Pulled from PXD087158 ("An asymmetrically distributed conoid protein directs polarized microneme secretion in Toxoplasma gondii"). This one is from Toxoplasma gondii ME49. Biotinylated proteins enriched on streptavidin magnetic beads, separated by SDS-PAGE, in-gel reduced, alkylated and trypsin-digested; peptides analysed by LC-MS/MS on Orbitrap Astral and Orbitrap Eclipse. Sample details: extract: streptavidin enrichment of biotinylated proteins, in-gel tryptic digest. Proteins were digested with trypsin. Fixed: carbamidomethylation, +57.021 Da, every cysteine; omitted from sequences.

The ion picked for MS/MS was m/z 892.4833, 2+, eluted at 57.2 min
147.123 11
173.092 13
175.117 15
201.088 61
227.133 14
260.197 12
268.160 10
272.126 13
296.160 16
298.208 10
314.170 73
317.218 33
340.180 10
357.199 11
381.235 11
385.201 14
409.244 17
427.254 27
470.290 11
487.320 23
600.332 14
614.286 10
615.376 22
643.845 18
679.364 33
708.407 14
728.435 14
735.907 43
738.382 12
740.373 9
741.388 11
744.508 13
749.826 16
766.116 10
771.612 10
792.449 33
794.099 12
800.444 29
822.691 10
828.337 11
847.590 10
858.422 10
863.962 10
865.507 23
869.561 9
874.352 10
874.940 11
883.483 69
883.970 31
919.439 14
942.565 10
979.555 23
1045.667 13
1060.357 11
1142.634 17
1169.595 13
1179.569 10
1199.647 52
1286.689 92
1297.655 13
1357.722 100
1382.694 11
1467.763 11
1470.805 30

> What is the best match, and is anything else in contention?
{"EALLASGYNHLQGLGLK": 0.90}

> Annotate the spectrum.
[(260.197, "y2 +LK"), (317.218, "y3 +G"), (487.320, "y5 +GL"), (615.376, "y6 +Q"), (979.555, "y9 +NHL"), (1142.634, "y10 +Y"), (1199.647, "y11 +G"), (600.332, "y11++"), (1286.689, "y12 +S"), (643.845, "y12++"), (1357.722, "y13 +A"), (679.364, "y13++"), (1470.805, "y14 +L"), (735.907, "y14++"), (792.449, "y15++ +L"), (201.088, "b2 +EA"), (314.170, "b3 +L"), (427.254, "b4 +L"), (919.439, "b9"), (1169.595, "b11 +HL"), (1297.655, "b12 +Q"), (1467.763, "b14 +GL"), (470.290, "y5-NH3"), (296.160, "b3-H2O"), (409.244, "b4-H2O"), (173.092, "a2"), (883.483, "p-H2O++"), (883.970, "p-NH3++")]